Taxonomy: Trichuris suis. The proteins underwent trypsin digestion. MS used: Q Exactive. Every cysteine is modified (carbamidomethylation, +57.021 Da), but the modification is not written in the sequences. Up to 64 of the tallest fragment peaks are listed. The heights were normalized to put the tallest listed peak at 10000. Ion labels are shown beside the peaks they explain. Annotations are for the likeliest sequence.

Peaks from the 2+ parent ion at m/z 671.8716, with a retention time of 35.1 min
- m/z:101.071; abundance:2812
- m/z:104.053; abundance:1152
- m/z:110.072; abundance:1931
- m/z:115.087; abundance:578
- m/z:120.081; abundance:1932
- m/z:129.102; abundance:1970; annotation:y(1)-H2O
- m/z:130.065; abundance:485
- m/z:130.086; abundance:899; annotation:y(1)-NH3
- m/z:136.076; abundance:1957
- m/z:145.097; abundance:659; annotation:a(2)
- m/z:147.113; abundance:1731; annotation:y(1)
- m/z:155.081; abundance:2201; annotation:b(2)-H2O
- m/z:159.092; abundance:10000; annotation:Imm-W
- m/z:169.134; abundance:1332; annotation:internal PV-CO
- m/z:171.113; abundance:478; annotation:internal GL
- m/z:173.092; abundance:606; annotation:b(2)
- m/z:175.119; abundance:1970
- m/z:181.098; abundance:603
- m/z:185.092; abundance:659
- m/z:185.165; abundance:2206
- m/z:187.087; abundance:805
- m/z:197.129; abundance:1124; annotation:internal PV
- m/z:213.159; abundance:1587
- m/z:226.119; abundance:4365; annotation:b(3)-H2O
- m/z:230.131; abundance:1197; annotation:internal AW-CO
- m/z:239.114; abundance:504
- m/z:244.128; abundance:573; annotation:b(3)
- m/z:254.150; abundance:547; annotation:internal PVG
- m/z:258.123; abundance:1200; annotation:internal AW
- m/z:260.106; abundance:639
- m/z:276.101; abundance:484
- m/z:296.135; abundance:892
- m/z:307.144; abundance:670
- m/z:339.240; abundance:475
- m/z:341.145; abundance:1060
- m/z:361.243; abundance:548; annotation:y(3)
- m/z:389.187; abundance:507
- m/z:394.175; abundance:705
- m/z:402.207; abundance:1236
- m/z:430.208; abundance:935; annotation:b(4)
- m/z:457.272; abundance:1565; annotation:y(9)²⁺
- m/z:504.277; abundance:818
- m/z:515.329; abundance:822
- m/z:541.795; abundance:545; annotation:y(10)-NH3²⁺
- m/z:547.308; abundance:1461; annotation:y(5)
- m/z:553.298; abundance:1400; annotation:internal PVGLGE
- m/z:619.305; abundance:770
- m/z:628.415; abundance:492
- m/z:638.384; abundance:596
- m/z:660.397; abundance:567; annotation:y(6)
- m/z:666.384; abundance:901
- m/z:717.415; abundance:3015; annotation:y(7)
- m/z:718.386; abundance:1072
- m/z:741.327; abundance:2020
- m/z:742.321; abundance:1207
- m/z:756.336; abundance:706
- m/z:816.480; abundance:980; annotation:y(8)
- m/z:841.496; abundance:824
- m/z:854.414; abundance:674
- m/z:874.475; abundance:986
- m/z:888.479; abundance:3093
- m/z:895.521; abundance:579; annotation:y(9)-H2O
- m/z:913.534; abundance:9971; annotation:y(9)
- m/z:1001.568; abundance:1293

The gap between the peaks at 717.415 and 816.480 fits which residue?
That is a gap of 99.065, so it matches valine (V) (residue mass 99.068).

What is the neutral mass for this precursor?
Taking the proton mass 1.00728 off the m/z and then multiplying by 2 gives 1341.729 Da.

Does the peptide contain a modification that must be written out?
Nope.

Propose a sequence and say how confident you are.
ATAWPVGLGELTK
Conf.: 99%
Probably co-isolated: DPQLGLVDITDR, charge 2, m/z 671.36; its peaks: y(1) 175.12; b(3) 341.15; y(4) 504.28; y(5) 619.31; y(8) 888.48; y(9) 1001.57